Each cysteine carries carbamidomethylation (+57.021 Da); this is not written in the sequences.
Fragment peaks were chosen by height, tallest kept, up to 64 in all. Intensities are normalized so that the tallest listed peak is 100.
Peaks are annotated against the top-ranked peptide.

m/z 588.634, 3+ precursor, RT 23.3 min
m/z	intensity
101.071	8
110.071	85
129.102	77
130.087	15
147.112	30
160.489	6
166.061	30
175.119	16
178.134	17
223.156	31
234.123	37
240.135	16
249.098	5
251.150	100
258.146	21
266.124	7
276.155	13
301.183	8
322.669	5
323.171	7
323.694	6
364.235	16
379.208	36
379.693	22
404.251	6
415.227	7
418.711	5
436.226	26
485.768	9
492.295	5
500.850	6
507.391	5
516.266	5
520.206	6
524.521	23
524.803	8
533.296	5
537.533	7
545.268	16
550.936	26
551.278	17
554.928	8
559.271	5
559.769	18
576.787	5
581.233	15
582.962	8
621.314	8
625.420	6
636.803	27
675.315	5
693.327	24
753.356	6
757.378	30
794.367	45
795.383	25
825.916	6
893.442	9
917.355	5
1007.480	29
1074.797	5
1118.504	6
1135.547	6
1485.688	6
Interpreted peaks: imm(Q) (101.071); imm(H) (110.071); y1-H2O+ (129.102); y1-NH3+ (130.087); y1+ (147.112); a2+ (223.156); b2+ (251.150); y2-H2O+ (258.146); internal QH (266.124); y2+ (276.155); b3+ (364.235); b6++ (379.208); y3+ (404.251); b7++ (436.226); b8++ (485.768); b4+ (492.295); y4-NH3+ (516.266); y4+ (533.296); y13+++ (550.936); y9-H2O++ (559.271); y9-NH3++ (559.769); precursor-NH3+++ (582.962); y10++ (636.803); y5-H2O+ (675.315); y5+ (693.327); y12++ (757.378); y6+ (794.367); y13++ (825.916); y7+ (893.442); y8+ (1007.480); y9-NH3+ (1118.504); y9+ (1135.547)
Likeliest peptide: LHLQHQNVTCEKEK
Conf.: very high, 99%
Could also be: none
PTMs: only the fixed ones | Elemental formula: C74H122N24O24S | Explained intensity: 67% | Cleavages seen: 13 of 13 | Precursor neutral mass: 1762.880 Da | Residues the ladder does not order: none

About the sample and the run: Sample from Homo sapiens. The sample: material: ejaculated spermatozoa. The protease here was trypsin. The fragmentation method was HCD.